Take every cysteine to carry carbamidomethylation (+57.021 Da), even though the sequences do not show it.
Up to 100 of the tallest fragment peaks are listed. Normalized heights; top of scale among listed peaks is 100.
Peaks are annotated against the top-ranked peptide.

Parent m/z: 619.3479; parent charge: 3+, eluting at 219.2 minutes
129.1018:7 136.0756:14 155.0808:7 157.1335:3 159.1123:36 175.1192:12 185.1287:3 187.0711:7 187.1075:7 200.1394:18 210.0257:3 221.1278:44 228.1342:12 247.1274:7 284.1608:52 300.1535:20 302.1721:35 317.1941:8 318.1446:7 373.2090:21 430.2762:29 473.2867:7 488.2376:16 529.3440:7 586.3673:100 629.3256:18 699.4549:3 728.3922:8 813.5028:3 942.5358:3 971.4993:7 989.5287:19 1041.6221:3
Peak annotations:
136.08 → imm. Y
155.08 → internal-PG
157.13 → internal-LA-28
159.11 → a2
175.12 → y1
185.13 → internal-LA
187.11 → b2
200.14 → internal-NL-28
228.13 → internal-NL
284.16 → b3
317.19 → y3
318.14 → internal-PGY
430.28 → y4
529.34 → y5
586.37 → y6
629.33 → internal-PGYPTI
699.45 → y7
813.50 → y8
942.54 → y9
1041.62 → y10
What it could be:
* SVPGYPTIVENLGVLAAR: secure, 99%
PTMs: none; Calculated mass: 1855.0203 Da; Mass error: +0.8 ppm; Share of listed intensity explained: 63%; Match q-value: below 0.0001; From protein: Carboxy-S-adenosyl-L-methionine synthase (cmoA, Q88MX7); Protein positions: 36-53; Protein's organism: Pseudomonas putida; Neutral mass: 1855.022 Da

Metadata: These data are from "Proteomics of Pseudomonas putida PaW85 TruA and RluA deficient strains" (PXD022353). Source organism: Pseudomonas putida KT2440. Digestion was done with trypsin. The mass spectrometer used for acquisition was LTQ Orbitrap XL.